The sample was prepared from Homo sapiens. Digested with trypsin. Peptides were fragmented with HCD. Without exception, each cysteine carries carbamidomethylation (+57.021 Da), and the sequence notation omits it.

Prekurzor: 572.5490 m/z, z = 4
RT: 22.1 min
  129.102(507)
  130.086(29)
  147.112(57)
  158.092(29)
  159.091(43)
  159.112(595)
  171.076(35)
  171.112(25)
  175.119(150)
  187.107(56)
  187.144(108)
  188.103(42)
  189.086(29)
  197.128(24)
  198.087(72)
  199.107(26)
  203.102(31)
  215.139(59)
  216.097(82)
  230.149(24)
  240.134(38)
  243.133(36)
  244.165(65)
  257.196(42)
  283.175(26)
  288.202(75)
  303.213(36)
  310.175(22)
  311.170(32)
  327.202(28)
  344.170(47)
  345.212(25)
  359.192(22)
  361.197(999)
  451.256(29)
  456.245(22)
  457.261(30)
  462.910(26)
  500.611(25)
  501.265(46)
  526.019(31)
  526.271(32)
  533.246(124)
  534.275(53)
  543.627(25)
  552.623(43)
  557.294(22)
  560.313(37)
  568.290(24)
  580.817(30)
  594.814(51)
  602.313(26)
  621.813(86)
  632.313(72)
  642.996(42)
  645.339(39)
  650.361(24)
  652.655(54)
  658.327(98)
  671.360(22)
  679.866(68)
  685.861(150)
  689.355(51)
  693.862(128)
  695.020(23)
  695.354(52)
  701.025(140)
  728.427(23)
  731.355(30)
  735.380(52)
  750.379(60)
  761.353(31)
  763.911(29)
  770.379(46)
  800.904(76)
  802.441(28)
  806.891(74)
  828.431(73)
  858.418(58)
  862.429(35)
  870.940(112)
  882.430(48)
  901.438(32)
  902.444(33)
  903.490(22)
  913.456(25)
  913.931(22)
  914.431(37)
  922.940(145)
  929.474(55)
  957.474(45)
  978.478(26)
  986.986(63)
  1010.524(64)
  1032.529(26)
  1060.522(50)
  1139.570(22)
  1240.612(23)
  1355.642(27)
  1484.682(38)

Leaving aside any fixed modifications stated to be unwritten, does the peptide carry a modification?
No modifications to list.

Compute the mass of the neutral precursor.
That works out to 2286.167 Da: (m/z − 1.00728) × 4.

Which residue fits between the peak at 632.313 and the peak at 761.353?
Taking the difference yields 129.040, in agreement with glutamate (E), residue mass 129.043.

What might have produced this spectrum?
SVKKEDTEKERPVEVGDWR, 99%

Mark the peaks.
361.20: y2
159.11: a2
175.12: y1
685.86: y11++
922.94: y15++
701.03: y17+++
533.25: y4
658.33: y16+++
621.81: y10++
800.90: y13++
828.43: b14++
632.31: y5
986.99: y16++
750.38: y12++
858.42: y14++
187.11: b2
534.28: y13+++
344.17: y2-NH3
501.27: int. KKED
957.47: y8
552.62: b14+++
159.09: W immonium
257.20: int. KK
643.00: b17+++
914.43: y15-NH3++
526.27: y17++++ iso1
761.35: y6
526.02: y17++++
158.09: y1-NH3
763.91: b13++
978.48: y16-NH3++
197.13: int. PV
568.29: prec-NH3++++
913.93: y15-H2O++
557.29: y9++
359.19: int. TEK